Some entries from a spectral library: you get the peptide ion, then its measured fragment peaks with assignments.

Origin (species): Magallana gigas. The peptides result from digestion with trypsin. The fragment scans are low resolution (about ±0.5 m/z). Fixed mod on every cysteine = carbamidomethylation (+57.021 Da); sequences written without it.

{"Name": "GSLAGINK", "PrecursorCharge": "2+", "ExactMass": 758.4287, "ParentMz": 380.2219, "peaks": [[175.16, 6], [199.21, 10], [226.15, 6], [227.22, 11], [240.19, 15, "b3-H2O+"], [243.19, 15, "y2-H2O+"], [244.21, 6], [258.21, 5, "b3+"], [261.26, 3, "y2+"], [265.51, 5], [288.40, 5], [289.30, 4], [301.78, 52], [308.37, 21, "y6++"], [313.65, 2], [322.55, 5], [329.32, 19, "b4+"], [330.32, 5], [341.50, 4], [348.63, 2], [351.94, 3], [353.66, 7], [354.45, 3], [356.59, 2], [357.54, 4], [358.47, 4], [359.57, 2], [362.14, 41], [362.90, 28], [364.00, 3], [368.41, 5], [370.70, 56], [371.43, 100, "p-H2O++"], [372.26, 4], [373.65, 7], [374.42, 8, "y3+"], [401.40, 5], [431.34, 32, "y4+"], [432.35, 5, "y4+ isotope"], [448.16, 4], [448.87, 6], [456.01, 3], [470.30, 2], [471.32, 5], [481.31, 3, "b6-H2O+"], [499.28, 5, "b6+"], [501.37, 4], [502.34, 32, "y5+"], [503.41, 8, "y5+ isotope"], [504.46, 3], [512.61, 4], [513.36, 3], [515.35, 27], [516.34, 11], [517.30, 3], [533.25, 28], [534.25, 6], [583.41, 3], [602.33, 5], [615.40, 14, "y6+"], [616.48, 3, "y6+ isotope"], [646.35, 2], [653.44, 5], [654.39, 4]]}
Confidence: secure

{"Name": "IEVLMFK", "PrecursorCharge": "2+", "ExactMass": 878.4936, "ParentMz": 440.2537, "peaks": [[197.14, 1], [199.17, 1], [215.17, 21, "a2+"], [216.12, 1], [227.21, 1], [242.27, 1], [243.18, 32, "b2+"], [244.17, 2], [294.29, 3, "y2+"], [342.32, 5, "b3+"], [395.37, 1], [412.31, 1], [413.34, 3], [417.55, 1], [422.37, 21], [423.39, 17], [424.57, 2], [425.29, 5, "y3+"], [426.19, 1, "y3+ isotope"], [427.33, 1], [431.13, 8, "p-H2O++"], [431.83, 3], [455.29, 1, "b4+"], [538.26, 15, "y4+"], [539.30, 3, "y4+ isotope"], [574.70, 4], [586.40, 2, "b5+"], [609.37, 2], [610.34, 1], [637.39, 100, "y5+"], [638.37, 22, "y5+ isotope"], [651.37, 3], [652.36, 6], [653.35, 2], [766.41, 15, "y6+"], [767.42, 5, "y6+ isotope"]]}
Confidence: secure

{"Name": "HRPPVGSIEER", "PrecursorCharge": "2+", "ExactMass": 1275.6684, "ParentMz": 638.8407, "peaks": [[234.23, 4], [235.16, 7], [277.19, 17, "b2-NH3+"], [278.21, 4], [283.23, 6], [294.23, 33, "b2+"], [295.22, 5], [304.25, 26, "y2+"], [464.17, 4], [467.43, 7], [492.44, 13, "y9++"], [493.34, 4], [529.25, 4, "y4-NH3+"], [550.35, 5], [556.91, 4], [558.23, 6], [561.62, 8], [562.52, 5], [565.47, 5], [570.21, 5], [570.91, 5], [575.35, 4], [586.50, 6], [587.27, 5], [590.15, 4], [591.05, 9], [594.33, 5], [595.39, 10], [599.45, 6], [603.29, 5], [604.35, 8], [605.36, 8], [606.53, 29], [607.46, 15], [608.53, 9], [609.44, 7], [610.54, 4], [611.51, 4], [614.00, 4], [615.95, 4], [617.20, 7], [617.88, 40], [620.37, 13], [621.38, 50], [622.33, 29], [623.40, 7], [628.45, 5], [629.66, 47, "p-H2O++"], [630.49, 54], [631.30, 10], [727.48, 4], [965.48, 5, "y9-H2O+"], [966.47, 4], [973.50, 36, "b9+"], [974.47, 21, "b9+ isotope"], [975.50, 7], [983.48, 100, "y9+"], [984.46, 54, "y9+ isotope"], [985.48, 14], [994.51, 27], [995.55, 14], [996.49, 5], [1102.53, 14, "b10+"], [1103.61, 8, "b10+ isotope"]]}
Confidence: secure

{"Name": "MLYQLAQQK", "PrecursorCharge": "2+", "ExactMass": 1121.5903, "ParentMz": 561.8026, "peaks": [[217.16, 8, "a2+"], [245.16, 7, "b2+"], [374.31, 15], [385.36, 6], [386.32, 7, "y3-NH3+"], [396.29, 9], [403.34, 13, "y3+"], [439.98, 16, "y7++"], [470.93, 10], [474.34, 20, "y4+"], [475.30, 10], [484.35, 7], [485.35, 6], [492.28, 10], [497.49, 10], [502.30, 24], [503.34, 10], [505.93, 100], [506.90, 10], [509.32, 16], [517.28, 8], [518.33, 7], [519.39, 8], [539.48, 7], [540.41, 9], [541.36, 6], [544.40, 26], [545.36, 24], [546.38, 7], [550.28, 11], [551.28, 13], [552.62, 16], [553.52, 97], [554.35, 31], [587.38, 9, "y5+"], [588.35, 7], [605.42, 8], [615.37, 32], [616.36, 12], [622.40, 7], [638.34, 8], [639.29, 10], [640.33, 8], [649.41, 16, "b5+"], [650.40, 9], [710.51, 6], [715.39, 11, "y6+"], [716.30, 7], [720.40, 19, "b6+"], [721.43, 12, "b6+ isotope"], [727.96, 10], [728.59, 19], [729.48, 8], [730.50, 11], [750.44, 6], [842.48, 13], [843.43, 6], [846.51, 6], [848.43, 10, "b7+"], [878.44, 24, "y7+"], [879.44, 19], [880.49, 7], [913.48, 19], [914.53, 8]]}
Confidence: secure